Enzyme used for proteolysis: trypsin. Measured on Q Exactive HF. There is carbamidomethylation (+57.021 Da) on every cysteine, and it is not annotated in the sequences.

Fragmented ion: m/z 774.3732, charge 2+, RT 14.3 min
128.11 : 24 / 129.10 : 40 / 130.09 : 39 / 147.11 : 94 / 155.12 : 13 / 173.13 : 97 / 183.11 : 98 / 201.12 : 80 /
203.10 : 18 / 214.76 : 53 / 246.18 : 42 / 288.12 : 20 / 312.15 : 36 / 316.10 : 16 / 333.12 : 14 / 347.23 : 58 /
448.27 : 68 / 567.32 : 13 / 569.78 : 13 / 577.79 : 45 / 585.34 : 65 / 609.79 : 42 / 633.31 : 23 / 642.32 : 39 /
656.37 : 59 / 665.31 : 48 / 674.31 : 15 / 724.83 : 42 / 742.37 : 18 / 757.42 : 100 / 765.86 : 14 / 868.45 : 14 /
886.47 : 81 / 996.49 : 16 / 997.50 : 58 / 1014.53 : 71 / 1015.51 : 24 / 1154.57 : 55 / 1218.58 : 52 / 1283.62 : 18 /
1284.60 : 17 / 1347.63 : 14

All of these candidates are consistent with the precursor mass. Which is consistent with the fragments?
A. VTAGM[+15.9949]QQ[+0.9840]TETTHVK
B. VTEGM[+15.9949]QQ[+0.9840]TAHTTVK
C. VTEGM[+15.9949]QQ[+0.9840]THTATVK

B.

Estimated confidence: high
Assignments: 147.11 -> y1 +K, 246.18 -> y2 +V, 347.23 -> y3 +T, 448.27 -> y4 +T, 585.34 -> y5 +H, 656.37 -> y6 +A, 757.42 -> y7 +T, 886.47 -> y8 +Q[+0.9840], 1014.53 -> y9 +Q, 1218.58 -> y11 +GM[+15.9949], 609.79 -> y11^2, 1347.63 -> y12 +E, 674.31 -> y12^2, 724.83 -> y13^2 +T, 201.12 -> b2 +VT, 129.10 -> y1-H2O, 130.09 -> y1-NH3, 567.32 -> y5-H2O, 868.45 -> y8-H2O, 997.50 -> y9-NH3, 1154.57 -> y11-CH4SO, 577.79 -> y11-CH4SO^2, 1283.62 -> y12-CH4SO, 642.32 -> y12-CH4SO^2, 665.31 -> y12-H2O^2, 183.11 -> b2-H2O, 312.15 -> b3-H2O, 173.13 -> a2, 742.37 -> parent-CH4SO^2, 765.86 -> parent-NH3^2, 203.10 -> internal TT, 288.12 -> internal TEG, 333.12 -> internal GM[+15.9949]Q